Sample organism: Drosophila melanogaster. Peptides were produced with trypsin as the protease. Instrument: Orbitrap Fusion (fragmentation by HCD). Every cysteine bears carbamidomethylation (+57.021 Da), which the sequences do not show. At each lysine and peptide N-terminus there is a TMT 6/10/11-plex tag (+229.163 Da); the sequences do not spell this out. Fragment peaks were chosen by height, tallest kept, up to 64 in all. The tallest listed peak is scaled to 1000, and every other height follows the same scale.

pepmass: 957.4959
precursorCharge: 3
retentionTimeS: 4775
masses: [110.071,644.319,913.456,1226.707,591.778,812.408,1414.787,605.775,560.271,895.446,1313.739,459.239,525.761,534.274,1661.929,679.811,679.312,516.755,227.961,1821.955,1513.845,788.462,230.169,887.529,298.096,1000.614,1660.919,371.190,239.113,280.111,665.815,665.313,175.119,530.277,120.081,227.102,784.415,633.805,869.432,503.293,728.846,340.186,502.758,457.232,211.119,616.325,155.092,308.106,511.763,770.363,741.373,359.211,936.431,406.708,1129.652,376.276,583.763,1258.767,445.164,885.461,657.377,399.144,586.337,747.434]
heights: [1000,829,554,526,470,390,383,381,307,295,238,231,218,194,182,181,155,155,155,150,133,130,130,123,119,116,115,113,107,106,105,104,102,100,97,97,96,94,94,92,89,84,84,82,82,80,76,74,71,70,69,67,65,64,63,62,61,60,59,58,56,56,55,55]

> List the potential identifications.
NDANPATHCFVTSPELVTALSIAGR (confidence 99%)

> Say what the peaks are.
110.071 → imm. H
120.081 → imm. F
175.119 → y1
211.119 → internal TH-28
227.102 → internal PE
230.169 → cleaved tag
239.113 → internal TH
280.111 → internal CF-28
298.096 → internal HC
308.106 → internal CF
340.186 → internal PEL
399.144 → internal THC
445.164 → internal HCF
459.239 → b2
503.293 → y5
516.755 → b8-18^2
525.761 → b8^2
530.277 → b3
605.775 → b9^2
616.325 → a4
644.319 → b4
657.377 → y13^2
679.312 → b10^2
679.811 → b10^2 M+1
728.846 → b11^2
741.373 → b5
770.363 → b12-18^2
784.415 → a6
788.462 → y8
812.408 → b6
885.461 → a7
887.529 → y9
895.446 → b7-18
913.456 → b7
1000.614 → y10
1129.652 → y11
1226.707 → y12
1313.739 → y13
1414.787 → y14
1513.845 → y15
1660.919 → y16
1661.929 → y16 M+1

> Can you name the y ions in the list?
y1, y5, y8, y9, y10, y11, y12, y13, y14, y15 and y16.